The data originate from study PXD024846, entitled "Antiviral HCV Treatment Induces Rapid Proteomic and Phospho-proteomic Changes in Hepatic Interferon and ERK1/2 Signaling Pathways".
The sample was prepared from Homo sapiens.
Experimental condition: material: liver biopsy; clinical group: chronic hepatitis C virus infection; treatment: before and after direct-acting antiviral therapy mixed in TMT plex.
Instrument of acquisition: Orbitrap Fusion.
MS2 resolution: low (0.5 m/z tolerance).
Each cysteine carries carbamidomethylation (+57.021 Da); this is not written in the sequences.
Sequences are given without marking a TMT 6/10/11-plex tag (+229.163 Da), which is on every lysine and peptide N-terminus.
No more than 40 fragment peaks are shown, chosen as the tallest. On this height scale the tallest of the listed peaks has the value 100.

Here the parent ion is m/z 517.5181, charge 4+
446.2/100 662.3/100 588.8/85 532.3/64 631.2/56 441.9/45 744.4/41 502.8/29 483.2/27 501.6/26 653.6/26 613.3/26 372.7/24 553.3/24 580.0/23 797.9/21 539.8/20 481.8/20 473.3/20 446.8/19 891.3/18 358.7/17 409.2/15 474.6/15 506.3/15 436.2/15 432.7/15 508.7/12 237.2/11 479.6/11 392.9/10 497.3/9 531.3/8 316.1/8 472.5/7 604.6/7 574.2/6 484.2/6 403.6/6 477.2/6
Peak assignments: 473.3 -> y2 +PK | 237.2 -> y2++ | 481.8 -> y6++ | 532.3 -> y7++ +T | 662.3 -> y9++ +M[Oxidation]I | 441.9 -> y9+++ | 479.6 -> y10+++ +I | 574.2 -> b3 +LCA | 631.2 -> b4 +G | 316.1 -> b4++ | 744.4 -> b5 +I | 502.8 -> b7++ +M[Oxidation]I | 553.3 -> b8++ +T | 797.9 -> b12++ | 432.7 -> y6-H3PO4++ | 483.2 -> y7-H3PO4++ | 539.8 -> y8-H3PO4++ | 446.2 -> y5++ or b6++ | 588.8 -> y8++ or b9++ | 613.3 -> y9-H3PO4++ or b4-H2O | 891.3 -> y5 or b6
Best match: LCAGIM[Oxidation]ITAS[Phospho]HNPK (prob. 0.85); alternatively LCAGIM[Oxidation]IT[Phospho]ASHNPK (prob. 0.15)
Theoretical neutral mass: 2066.0460 Da
Precursor mass error: -1.3 ppm
Protein match: Phosphopentomutase (PGM2, Q96G03)
Precursor neutral mass: 2066.043 Da